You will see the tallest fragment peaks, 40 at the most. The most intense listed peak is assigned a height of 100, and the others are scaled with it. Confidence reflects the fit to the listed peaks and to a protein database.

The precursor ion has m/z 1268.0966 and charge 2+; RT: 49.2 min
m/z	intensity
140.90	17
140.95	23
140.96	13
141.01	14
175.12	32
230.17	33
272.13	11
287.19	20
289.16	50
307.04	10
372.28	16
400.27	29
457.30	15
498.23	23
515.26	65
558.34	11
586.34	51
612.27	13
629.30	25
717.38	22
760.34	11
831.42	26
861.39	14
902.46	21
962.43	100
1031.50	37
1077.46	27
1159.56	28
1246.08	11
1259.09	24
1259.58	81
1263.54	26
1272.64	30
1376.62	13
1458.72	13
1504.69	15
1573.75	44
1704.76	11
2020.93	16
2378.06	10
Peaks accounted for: 175.12 y1; 289.16 y2; 515.26 y4; 629.30 y5; 760.34 y6; 861.39 y7; 962.43 y8; 1077.46 y9; 1263.54 y10; 1376.62 y11; 1504.69 y12; 1704.76 y14; 287.19 b1; 400.27 b2; 457.30 b3; 586.34 b4; 717.38 b5; 831.42 b6; 902.46 b7; 1031.50 b8; 1159.56 b9; 1272.64 b10; 1458.72 b11; 1573.75 b12; 2020.93 b16; 272.13 y2-NH3; 498.23 y4-NH3; 612.27 y5-NH3; 372.28 a2; 558.34 a4; 1259.09 prec-H2O++; 1259.58 prec-NH3++; 230.17 whole tag
Shortlist:
1. (+229.16)-GLGEMNAEQLWDTTMNPENR: 99%
Formula: C103[13C]4H168N29[15N]O37S2
Calculated monoisotopic mass: 2534.1733 Da
Error: +2.1 ppm
Share of listed intensity explained: 91%
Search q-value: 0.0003
Species: Oceanidesulfovibrio marinus
Neutral mass: 2534.179 Da
Order not fixed by the main ion series: P17-E18

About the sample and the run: The biological source of the sample is Oceanidesulfovibrio marinus. Experimental condition: run type: fraction series; strain: CS1; material: cells. Proteins were cut into peptides with trypsin. Data were collected with HCD fragmentation on Q Exactive Plus.